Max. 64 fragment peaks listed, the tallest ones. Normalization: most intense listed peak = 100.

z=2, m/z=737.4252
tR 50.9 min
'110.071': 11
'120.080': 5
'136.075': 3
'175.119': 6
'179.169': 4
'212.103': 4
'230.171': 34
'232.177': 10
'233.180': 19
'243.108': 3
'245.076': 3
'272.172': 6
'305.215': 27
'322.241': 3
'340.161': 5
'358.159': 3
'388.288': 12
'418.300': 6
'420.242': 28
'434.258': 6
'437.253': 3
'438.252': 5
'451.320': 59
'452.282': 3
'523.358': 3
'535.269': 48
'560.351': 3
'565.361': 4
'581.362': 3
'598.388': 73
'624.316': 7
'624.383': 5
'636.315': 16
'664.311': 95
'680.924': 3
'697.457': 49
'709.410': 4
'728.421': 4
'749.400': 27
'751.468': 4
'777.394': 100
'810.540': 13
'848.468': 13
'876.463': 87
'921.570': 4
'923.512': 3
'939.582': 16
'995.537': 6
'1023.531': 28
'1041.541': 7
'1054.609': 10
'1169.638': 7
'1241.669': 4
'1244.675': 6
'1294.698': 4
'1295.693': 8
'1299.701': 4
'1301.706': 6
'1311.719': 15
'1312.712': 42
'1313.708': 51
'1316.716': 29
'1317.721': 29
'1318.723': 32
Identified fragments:
y_1 +K[TMTpro]: 451.320
y_2 +F: 598.388
y_3 +V: 697.457
y_4 +I: 810.540
y_5 +E: 939.582
y_6 +D: 1054.609
b_1 +[TMTpro]-D: 420.242
b_2 +D: 535.269
b_3 +E: 664.311
b_4 +I: 777.394
b_5 +V: 876.463
b_6 +F: 1023.531
y_2-NH3: 581.362
y_5-H2O: 921.570
a_3: 636.315
a_4: 749.400
a_5: 848.468
a_6: 995.537
prec-H2O²⁺: 728.421
internal DE: 245.076
internal DEI: 358.159
imm F: 120.080
intact tag: 305.215
Assignment: [TMTpro]-DDEIVFK[TMTpro] (confidence 99%)
Molecular formula: C55[13C]14H110N10[15N]4O20; Share of listed intensity explained: 63%; Neutral mass: 1472.836 Da; Order not shown by the fragments: none

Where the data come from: Biological source: Homo sapiens. The sample: material: cells. Digestion enzyme: trypsin. Fragmentation method: HCD.